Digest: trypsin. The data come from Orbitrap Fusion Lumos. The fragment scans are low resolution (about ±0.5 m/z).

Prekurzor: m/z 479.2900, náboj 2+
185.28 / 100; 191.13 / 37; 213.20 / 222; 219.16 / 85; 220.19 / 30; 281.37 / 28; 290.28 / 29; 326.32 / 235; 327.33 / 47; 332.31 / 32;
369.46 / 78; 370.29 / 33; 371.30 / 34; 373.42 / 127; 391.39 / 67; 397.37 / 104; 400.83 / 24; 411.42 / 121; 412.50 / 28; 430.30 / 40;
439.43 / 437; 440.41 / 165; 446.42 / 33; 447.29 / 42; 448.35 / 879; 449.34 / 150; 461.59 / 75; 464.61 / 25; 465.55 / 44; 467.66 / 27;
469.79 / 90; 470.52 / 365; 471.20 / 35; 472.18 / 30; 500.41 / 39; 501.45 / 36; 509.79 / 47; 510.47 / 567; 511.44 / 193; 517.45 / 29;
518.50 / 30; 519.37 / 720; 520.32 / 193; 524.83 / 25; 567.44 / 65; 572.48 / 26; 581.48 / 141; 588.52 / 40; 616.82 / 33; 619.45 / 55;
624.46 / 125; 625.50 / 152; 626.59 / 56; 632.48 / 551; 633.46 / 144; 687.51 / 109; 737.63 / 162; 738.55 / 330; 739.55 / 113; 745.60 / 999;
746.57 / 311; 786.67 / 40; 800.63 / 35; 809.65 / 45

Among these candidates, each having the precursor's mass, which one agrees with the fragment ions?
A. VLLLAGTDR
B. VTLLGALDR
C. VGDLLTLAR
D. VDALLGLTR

Select A (VLLLAGTDR). Count of matched b and y ions: 12 for A, 1 for B, 1 for C and 1 for D.

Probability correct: 99%
Ions assigned: 185.28 -> a2; 213.20 -> b2; 290.28 -> y2; 326.32 -> b3; 373.42 -> y7 2+; 391.39 -> y3; 411.42 -> a4; 430.30 -> y4-H2O; 439.43 -> b4; 440.41 -> b4 iso1; 448.35 -> y4; 449.34 -> y4 iso1; 470.52 -> precursor-H2O 2+; 510.47 -> b5; 511.44 -> b5 iso1; 519.37 -> y5; 520.32 -> y5 iso1; 567.44 -> b6; 632.48 -> y6; 633.46 -> y6 iso1; 745.60 -> y7; 746.57 -> y7 iso1